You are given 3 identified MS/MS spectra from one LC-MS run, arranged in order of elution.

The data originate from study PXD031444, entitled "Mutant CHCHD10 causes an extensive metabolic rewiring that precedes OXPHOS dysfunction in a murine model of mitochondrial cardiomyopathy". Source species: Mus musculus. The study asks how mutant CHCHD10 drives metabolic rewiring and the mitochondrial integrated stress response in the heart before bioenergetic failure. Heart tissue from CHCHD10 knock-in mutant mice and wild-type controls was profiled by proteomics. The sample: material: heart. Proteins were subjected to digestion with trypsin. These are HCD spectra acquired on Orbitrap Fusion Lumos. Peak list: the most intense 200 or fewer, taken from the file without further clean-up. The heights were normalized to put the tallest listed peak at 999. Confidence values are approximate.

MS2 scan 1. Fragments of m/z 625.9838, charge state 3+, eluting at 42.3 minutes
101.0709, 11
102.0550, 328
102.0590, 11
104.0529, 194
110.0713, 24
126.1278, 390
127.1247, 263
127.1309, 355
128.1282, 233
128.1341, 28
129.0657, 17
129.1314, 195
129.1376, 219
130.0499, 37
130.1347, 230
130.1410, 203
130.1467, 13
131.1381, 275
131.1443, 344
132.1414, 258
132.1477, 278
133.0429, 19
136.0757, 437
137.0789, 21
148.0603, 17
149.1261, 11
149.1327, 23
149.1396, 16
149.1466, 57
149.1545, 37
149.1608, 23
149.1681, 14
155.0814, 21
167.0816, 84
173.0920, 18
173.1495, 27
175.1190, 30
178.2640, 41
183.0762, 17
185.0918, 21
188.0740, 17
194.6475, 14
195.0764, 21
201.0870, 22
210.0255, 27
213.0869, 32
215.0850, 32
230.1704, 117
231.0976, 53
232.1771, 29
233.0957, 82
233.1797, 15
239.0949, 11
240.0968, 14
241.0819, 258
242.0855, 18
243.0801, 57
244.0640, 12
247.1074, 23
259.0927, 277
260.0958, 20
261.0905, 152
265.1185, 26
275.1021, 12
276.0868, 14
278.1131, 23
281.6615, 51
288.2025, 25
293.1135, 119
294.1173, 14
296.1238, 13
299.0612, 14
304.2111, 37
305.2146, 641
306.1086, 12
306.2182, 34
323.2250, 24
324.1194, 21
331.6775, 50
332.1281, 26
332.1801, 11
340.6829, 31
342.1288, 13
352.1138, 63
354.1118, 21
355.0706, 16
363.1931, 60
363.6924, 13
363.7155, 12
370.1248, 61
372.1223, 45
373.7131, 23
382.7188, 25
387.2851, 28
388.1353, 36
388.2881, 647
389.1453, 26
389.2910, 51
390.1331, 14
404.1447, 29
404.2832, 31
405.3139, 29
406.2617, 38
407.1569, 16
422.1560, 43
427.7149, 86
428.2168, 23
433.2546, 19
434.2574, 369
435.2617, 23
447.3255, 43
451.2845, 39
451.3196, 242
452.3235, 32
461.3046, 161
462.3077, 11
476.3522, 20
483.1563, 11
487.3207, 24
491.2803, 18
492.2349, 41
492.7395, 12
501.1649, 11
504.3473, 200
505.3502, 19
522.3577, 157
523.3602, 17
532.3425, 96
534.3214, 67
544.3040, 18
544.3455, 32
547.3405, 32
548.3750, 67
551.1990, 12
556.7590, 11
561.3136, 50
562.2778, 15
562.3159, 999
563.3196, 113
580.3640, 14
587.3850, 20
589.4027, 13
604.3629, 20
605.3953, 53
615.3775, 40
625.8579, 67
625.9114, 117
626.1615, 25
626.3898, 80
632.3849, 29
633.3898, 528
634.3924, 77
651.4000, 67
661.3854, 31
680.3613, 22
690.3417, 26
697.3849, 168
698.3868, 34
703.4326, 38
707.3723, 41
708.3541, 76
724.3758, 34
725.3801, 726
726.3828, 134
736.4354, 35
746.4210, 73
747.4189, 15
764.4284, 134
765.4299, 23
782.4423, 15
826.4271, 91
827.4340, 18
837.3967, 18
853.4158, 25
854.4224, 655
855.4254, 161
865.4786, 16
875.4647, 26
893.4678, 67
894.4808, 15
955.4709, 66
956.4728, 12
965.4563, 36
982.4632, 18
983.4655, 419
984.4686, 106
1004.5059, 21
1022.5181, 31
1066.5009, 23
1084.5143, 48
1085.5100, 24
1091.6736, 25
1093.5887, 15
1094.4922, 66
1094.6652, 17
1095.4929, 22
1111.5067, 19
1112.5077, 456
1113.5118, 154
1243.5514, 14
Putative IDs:
* (+304.21)-EQYEEEME(-18.01)AK(+304.21) (confidence 0.85)
* none of these (confidence 0.15)
Chemical formula: C69[13C]14H128N14[15N]4O28S
Calculated mass: 1874.9217 Da
Share of listed intensity explained: 77%
Backbone bonds with an ion: 9 of 9
From protein: Myosin-6 (Myh6, Q02566)
Species: Mus musculus
Fragment assignments: immonium Q 101.0709 | immonium E 102.0550 | immonium M 104.0529 | reporter ion 126.1278 | reporter ion 127.1247 | reporter ion 127.1309 | reporter ion 128.1282 | reporter ion 128.1341 | reporter ion 129.1314 | reporter ion 129.1376 | reporter ion 130.1347 | reporter ion 130.1410 | reporter ion 130.1467 | reporter ion 131.1381 | reporter ion 131.1443 | reporter ion 132.1414 | reporter ion 132.1477 | immonium Y 136.0757 | immonium Y 13C 137.0789 | int(E(-18.01)A-CO) 155.0814 | int(E(-18.01)A) 183.0762 | int(ME(-18.01)-CO) 215.0850 | int(EE-CO) 231.0976 | int(EM-CO) 233.0957 | int(EE-H2O) 241.0819 | int(EE-H2O) 13C 242.0855 | int(ME(-18.01)) 243.0801 | int(EE) 259.0927 | int(EE) 13C 260.0958 | int(EM) 261.0905 | int(YE-CO) 265.1185 | int(YE-H2O) 275.1021 | int(YE) 293.1135 | int(YE) 13C 294.1173 | tag ion 305.2146 | tag ion 13C 306.2182 | int(EME(-18.01)-H2O) 354.1118 | int(EEE-H2O) 370.1248 | int(EME(-18.01)) 372.1223 | y4-H2O 2+ 373.7131 | y4 2+ 382.7188 | int(EEE) 388.1353 | int(EEM) 390.1331 | int(YEE-H2O) 404.1447 | a1 406.2617 | int(YEE) 422.1560 | b1 434.2574 | b1 13C 435.2617 | y1 451.3196 | y1 13C 452.3235 | int(EEME(-18.01)) 501.1649 | y2-H2O 504.3473 | y2-H2O 13C 505.3502 | y2 522.3577 | y2 13C 523.3602 | a2 534.3214 | b2-H2O 544.3040 | int(YEEE) 551.1990 | b2 562.3159 | b2 13C 563.3196 | y3-H2O 615.3775 | y3 633.3898 | y3 13C 634.3924 | a3 697.3849 | a3 13C 698.3868 | b3-H2O 707.3723 | b3-NH3 708.3541 | b3 725.3801 | b3 13C 726.3828 | y4-H2O 746.4210 | y4-H2O 13C 747.4189 | y4 764.4284 | y4 13C 765.4299 | a4 826.4271 | a4 13C 827.4340 | b4-NH3 837.3967 | b4 854.4224 | b4 13C 855.4254 | y5-H2O 875.4647 | y5 893.4678 | a5 955.4709 | a5 13C 956.4728 | b5-H2O 965.4563 | b5 983.4655 | b5 13C 984.4686 | y6-H2O 1004.5059 | y6 1022.5181 | a6 1084.5143 | a6 13C 1085.5100 | b6-H2O 1094.4922 | b6-H2O 13C 1095.4929 | b6 1112.5077 | b6 13C 1113.5118 | b7 1243.5514

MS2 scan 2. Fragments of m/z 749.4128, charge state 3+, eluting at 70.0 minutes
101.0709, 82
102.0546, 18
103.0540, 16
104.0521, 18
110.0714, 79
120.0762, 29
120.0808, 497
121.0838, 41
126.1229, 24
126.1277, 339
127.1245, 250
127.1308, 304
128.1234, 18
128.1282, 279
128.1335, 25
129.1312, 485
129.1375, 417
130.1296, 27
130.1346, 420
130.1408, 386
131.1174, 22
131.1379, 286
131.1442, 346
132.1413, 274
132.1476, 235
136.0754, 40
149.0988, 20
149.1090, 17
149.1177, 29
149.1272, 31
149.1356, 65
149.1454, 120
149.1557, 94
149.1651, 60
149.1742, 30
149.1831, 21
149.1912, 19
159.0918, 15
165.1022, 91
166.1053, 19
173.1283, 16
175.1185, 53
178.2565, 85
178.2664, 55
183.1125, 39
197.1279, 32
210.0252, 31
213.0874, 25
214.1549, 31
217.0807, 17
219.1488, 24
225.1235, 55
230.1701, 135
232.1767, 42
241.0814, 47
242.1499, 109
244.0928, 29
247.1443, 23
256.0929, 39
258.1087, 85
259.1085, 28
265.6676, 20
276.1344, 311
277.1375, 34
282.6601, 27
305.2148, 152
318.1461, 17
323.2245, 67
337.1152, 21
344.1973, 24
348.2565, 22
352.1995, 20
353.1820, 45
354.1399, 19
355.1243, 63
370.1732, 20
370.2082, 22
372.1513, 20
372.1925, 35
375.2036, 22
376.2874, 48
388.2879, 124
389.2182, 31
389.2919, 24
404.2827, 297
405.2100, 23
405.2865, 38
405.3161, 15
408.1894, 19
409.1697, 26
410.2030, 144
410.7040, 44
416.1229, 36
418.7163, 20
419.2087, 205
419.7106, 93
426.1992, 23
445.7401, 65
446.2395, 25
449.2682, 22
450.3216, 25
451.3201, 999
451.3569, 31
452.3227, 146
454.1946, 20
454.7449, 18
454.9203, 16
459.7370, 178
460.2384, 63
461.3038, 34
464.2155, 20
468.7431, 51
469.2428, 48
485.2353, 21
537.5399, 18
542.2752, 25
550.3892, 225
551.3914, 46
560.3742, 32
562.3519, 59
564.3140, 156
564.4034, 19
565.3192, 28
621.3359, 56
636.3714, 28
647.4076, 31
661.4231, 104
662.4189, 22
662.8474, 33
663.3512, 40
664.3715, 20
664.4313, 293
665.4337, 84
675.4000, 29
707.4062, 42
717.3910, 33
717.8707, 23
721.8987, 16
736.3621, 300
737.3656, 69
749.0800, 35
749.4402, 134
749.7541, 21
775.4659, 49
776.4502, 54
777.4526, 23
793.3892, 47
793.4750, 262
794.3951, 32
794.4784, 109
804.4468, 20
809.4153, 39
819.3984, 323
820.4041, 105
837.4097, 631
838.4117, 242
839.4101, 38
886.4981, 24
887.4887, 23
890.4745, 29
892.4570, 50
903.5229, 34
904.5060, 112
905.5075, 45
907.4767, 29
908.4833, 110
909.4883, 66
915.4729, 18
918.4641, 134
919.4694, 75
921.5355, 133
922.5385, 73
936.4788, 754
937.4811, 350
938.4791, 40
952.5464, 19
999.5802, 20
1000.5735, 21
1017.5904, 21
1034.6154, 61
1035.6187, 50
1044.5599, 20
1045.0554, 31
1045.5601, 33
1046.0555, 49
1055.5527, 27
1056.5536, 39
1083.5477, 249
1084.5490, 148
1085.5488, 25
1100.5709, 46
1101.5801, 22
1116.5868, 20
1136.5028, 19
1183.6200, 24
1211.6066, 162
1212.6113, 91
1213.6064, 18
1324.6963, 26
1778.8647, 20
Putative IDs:
* (+304.21)-VC(+57.02)GDTVFQLQENVK(+304.21) at M+1 (confidence 0.99)
Chemical formula: C86[13C]14H163N21[15N]4O30S
Calculated mass: 2244.2069 Da
Share of listed intensity explained: 74%
Backbone bonds with an ion: 13 of 13
From protein: Integrin alpha-7 (Itga7, Q61738)
Species: Mus musculus
Fragment assignments: immonium Q 101.0709 | immonium E 102.0546 | immonium F 120.0808 | immonium F 13C 121.0838 | reporter ion 126.1229 | reporter ion 126.1277 | reporter ion 127.1245 | reporter ion 127.1308 | reporter ion 128.1234 | reporter ion 128.1282 | reporter ion 128.1335 | reporter ion 129.1312 | reporter ion 129.1375 | reporter ion 130.1296 | reporter ion 130.1346 | reporter ion 130.1408 | reporter ion 131.1379 | reporter ion 131.1442 | reporter ion 132.1413 | reporter ion 132.1476 | int(QL-CO) 214.1549 | int(DT) 217.0807 | int(VF-CO) 219.1488 | int(QL) 242.1499 | int(EN) 244.0928 | int(VF) 247.1443 | int(QE) 258.1087 | int(FQ) 276.1344 | int(FQ) 13C 277.1375 | tag ion 305.2148 | int(QEN-H2O) 354.1399 | int(QLQ) 370.2082 | int(QEN) 372.1513 | int(VFQ) 375.2036 | a1 376.2874 | int(FQL) 389.2182 | b1 404.2827 | b1 13C 405.2865 | y1 451.3201 | y1 13C 452.3227 | int(LQEN) 485.2353 | y2 550.3892 | y2 13C 551.3914 | b2 564.3140 | b2 13C 565.3192 | b3 621.3359 | y3-NH3 647.4076 | y3 664.4313 | y3 13C 665.4337 | b4 736.3621 | b4 13C 737.3656 | precursor 3+ 749.0800 | y4-H2O 775.4659 | y4-NH3 776.4502 | y4-NH3 13C 777.4526 | y4 793.4750 | y4 13C 794.4784 | a5 809.4153 | b5-H2O 819.3984 | b5-H2O 13C 820.4041 | b5 837.4097 | b5 13C 838.4117 | b5 13C2 839.4101 | y5-H2O 903.5229 | y5-NH3 904.5060 | y5-NH3 13C 905.5075 | a6 908.4833 | a6 13C 909.4883 | b6-H2O 918.4641 | b6-H2O 13C 919.4694 | y5 921.5355 | y5 13C 922.5385 | b6 936.4788 | b6 13C 937.4811 | b6 13C2 938.4791 | y6-NH3 1017.5904 | y6 1034.6154 | y6 13C 1035.6187 | a7 1055.5527 | a7 13C 1056.5536 | b7 1083.5477 | b7 13C 1084.5490 | b7 13C2 1085.5488 | b8 1211.6066 | b8 13C 1212.6113 | b8 13C2 1213.6064 | b9 1324.6963

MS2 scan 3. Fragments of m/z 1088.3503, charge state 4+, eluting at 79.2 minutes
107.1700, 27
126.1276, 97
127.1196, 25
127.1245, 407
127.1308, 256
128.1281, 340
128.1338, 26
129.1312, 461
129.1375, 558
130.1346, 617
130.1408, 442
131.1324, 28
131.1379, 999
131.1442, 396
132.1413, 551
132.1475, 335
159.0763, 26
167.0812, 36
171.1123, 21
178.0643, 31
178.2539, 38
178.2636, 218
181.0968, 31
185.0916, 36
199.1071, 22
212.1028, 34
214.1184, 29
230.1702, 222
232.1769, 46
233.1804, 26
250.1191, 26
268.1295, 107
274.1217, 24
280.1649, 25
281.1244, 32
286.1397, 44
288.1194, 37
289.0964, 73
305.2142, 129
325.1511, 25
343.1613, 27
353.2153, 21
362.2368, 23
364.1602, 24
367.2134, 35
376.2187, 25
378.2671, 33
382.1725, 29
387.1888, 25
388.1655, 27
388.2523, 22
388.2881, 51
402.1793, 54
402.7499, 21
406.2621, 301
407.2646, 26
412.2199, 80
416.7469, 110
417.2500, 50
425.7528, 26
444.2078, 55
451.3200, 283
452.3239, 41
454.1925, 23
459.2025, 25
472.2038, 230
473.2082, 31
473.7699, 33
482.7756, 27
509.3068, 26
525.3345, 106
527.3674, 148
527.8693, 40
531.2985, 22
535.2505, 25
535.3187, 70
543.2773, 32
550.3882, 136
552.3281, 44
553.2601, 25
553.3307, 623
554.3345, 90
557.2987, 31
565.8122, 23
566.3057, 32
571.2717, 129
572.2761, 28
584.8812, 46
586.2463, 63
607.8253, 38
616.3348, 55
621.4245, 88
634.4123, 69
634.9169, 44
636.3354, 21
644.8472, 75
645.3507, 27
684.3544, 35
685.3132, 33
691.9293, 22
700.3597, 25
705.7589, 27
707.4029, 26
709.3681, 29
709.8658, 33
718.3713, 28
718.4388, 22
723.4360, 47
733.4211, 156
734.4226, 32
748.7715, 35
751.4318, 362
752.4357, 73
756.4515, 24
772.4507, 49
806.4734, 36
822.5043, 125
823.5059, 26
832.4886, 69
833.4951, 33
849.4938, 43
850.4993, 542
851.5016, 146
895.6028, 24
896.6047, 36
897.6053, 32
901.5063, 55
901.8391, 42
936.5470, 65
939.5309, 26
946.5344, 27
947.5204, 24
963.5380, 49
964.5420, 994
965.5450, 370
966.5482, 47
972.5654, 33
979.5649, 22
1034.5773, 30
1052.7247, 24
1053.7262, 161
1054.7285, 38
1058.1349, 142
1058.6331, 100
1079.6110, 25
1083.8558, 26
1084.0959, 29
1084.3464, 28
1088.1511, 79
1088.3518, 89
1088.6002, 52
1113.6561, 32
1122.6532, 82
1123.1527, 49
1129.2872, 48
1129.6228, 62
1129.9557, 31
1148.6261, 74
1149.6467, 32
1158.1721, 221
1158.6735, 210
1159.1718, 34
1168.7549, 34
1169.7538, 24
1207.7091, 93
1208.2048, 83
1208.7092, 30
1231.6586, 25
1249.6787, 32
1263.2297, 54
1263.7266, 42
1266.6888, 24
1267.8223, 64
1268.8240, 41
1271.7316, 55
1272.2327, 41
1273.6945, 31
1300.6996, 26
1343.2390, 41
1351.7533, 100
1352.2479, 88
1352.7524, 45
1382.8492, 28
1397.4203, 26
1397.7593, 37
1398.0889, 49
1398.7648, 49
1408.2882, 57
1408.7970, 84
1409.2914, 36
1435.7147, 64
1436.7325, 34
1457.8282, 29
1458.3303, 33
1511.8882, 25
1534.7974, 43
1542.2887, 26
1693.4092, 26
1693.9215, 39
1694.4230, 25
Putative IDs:
* (+304.21)-TFPTVNPSTGEVIC(+57.02)QVAEGNK(+304.21)EDVDK(+304.21)AVK(+304.21) at M+1 (confidence 0.99)
Chemical formula: C166[13C]28H318N40[15N]8O60S
Calculated mass: 4348.3731 Da
Share of listed intensity explained: 82%
Backbone bonds with an ion: 23 of 28
From protein: Aldehyde dehydrogenase, mitochondrial (Aldh2, P47738)
Species: Mus musculus
Fragment assignments: reporter ion 126.1276 | reporter ion 127.1196 | reporter ion 127.1245 | reporter ion 127.1308 | reporter ion 128.1281 | reporter ion 128.1338 | reporter ion 129.1312 | reporter ion 129.1375 | reporter ion 130.1346 | reporter ion 130.1408 | reporter ion 131.1324 | reporter ion 131.1379 | reporter ion 131.1442 | reporter ion 132.1413 | reporter ion 132.1475 | int(TG) 159.0763 | int(PS-H2O) 167.0812 | int(VA) 171.1123 | int(PT-H2O) 181.0968 | int(PS) 185.0916 | int(PT) 199.1071 | int(NP) 212.1028 | int(VN) 214.1184 | int(PST-H2O) 268.1295 | int(IC(+57.02)) 274.1217 | int(PST) 286.1397 | int(TGE) 288.1194 | int(C(+57.02)Q) 289.0964 | tag ion 305.2142 | int(PSTG) 343.1613 | a1 378.2671 | int(TGEV) 387.1888 | int(C(+57.02)QV) 388.1655 | int(IC(+57.02)Q) 402.1793 | b1 406.2621 | b1 13C 407.2646 | int(PTVN) 412.2199 | y1 451.3200 | y1 13C 452.3239 | int(C(+57.02)QVA) 459.2025 | int(PSTGE) 472.2038 | int(PSTGE) 13C 473.2082 | a2 525.3345 | y4 2+ 527.3674 | y4 2+ 13C 527.8693 | b2-H2O 535.3187 | y2 550.3882 | b2 553.3307 | b2 13C 554.3345 | int(PSTGEV) 571.2717 | int(PSTGEV) 13C 572.2761 | y5 2+ 584.8812 | y3 621.4245 | y6 2+ 634.4123 | y6 2+ 13C 634.9169 | y7 2+ 691.9293 | y11 3+ 705.7589 | int(VDK(+304.21)A) 718.4388 | a4 723.4360 | b4-H2O 733.4211 | b4-H2O 13C 734.4226 | y12 3+ 748.7715 | b4 751.4318 | b4 13C 752.4357 | y8 2+ 756.4515 | y13 3+ 772.4507 | a5 822.5043 | a5 13C 823.5059 | b5-H2O 832.4886 | b5-H2O 13C 833.4951 | b5 850.4993 | b5 13C 851.5016 | y16 3+ 901.5063 | y16 3+ 13C 901.8391 | a6 936.5470 | b6-H2O 946.5344 | b6-NH3 947.5204 | b6 964.5420 | b6 13C 965.5450 | b6 13C2 966.5482 | y4 1053.7262 | y4 13C 1054.7285 | y11 2+ 1058.1349 | y11 2+ 13C 1058.6331 | y12-H2O 2+ 1113.6561 | y12 2+ 1122.6532 | y12 2+ 13C 1123.1527 | y23 3+ 1129.2872 | y23 3+ 13C 1129.6228 | y23 3+ 13C2 1129.9557 | b8 1148.6261 | y13 2+ 1158.1721 | y13 2+ 13C 1158.6735 | y13 2+ 13C2 1159.1718 | y5 1168.7549 | y5 13C 1169.7538 | y14 2+ 1207.7091 | y14 2+ 13C 1208.2048 | y14 2+ 13C2 1208.7092 | b9-H2O 1231.6586 | b9 1249.6787 | y15-NH3 2+ 1263.2297 | y15-NH3 2+ 13C 1263.7266 | y6 1267.8223 | y6 13C 1268.8240 | y15 2+ 1271.7316 | y15 2+ 13C 1272.2327 | y16-NH3 2+ 1343.2390 | y16 2+ 1351.7533 | y16 2+ 13C 1352.2479 | y16 2+ 13C2 1352.7524 | y7 1382.8492 | y17 2+ 1408.2882 | y17 2+ 13C 1408.7970 | y17 2+ 13C2 1409.2914 | y18 2+ 1457.8282 | y18 2+ 13C 1458.3303 | y8 1511.8882 | b12 1534.7974